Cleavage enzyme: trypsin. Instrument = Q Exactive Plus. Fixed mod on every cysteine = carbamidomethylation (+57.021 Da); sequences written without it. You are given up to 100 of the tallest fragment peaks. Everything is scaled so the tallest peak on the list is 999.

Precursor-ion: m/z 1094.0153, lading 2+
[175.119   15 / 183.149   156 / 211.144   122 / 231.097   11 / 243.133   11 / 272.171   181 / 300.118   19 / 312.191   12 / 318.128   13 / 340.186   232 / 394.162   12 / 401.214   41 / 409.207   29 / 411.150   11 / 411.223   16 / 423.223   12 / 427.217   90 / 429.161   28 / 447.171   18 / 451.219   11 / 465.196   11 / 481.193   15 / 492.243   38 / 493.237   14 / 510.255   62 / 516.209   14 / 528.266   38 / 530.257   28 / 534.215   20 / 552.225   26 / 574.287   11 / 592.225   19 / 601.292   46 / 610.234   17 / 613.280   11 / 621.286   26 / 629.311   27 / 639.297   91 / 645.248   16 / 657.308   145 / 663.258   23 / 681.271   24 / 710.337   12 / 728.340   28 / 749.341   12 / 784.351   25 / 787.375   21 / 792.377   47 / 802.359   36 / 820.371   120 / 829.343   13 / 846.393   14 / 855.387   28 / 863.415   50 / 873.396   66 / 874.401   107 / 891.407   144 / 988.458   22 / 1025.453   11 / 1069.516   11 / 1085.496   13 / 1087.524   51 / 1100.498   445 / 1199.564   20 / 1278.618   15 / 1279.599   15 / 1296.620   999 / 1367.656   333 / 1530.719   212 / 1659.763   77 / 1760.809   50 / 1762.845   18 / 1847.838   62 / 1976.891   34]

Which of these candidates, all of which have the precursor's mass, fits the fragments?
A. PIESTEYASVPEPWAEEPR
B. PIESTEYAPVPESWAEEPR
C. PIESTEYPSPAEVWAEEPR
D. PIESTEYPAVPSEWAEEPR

Result: B, PIESTEYAPVPESWAEEPR.

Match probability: 99%
Ion assignments:
y_11	1296.620
y_9	1100.498
y_12	1367.656
b_3	340.186
y_13	1530.719
y_2	272.171
a_2	183.149
b_6	657.308
b_8	891.407
b_2	211.144
b_7	820.371
y_7	874.401
b_6-18	639.297
b_4	427.217
y_14	1659.763
b_8-18	873.396
b_5-18	510.255
y_16	1847.838
b_10	1087.524
a_8	863.415
y_15	1760.809
a_7	792.377
y_5	601.292
y_3	401.214
b_5	528.266
b_7-18	802.359
y_17	1976.891
b_4-18	409.207
y_4	530.257
a_6	629.311
b_9	988.458
y_6	787.375
y_10	1199.564
int. EST-18	300.118
int. ESTE	447.171
y_11-18	1278.618
y_11-17	1279.599
int. STEY	481.193
y_1	175.119
int. WAEE	516.209
parent-17(2+)	1085.496
int. EST	318.128
a_3	312.191
int. TEY	394.162
int. PVPE	423.223
int. TEYA	465.196
int. TE	231.097
int. IE	243.133
b_10-18	1069.516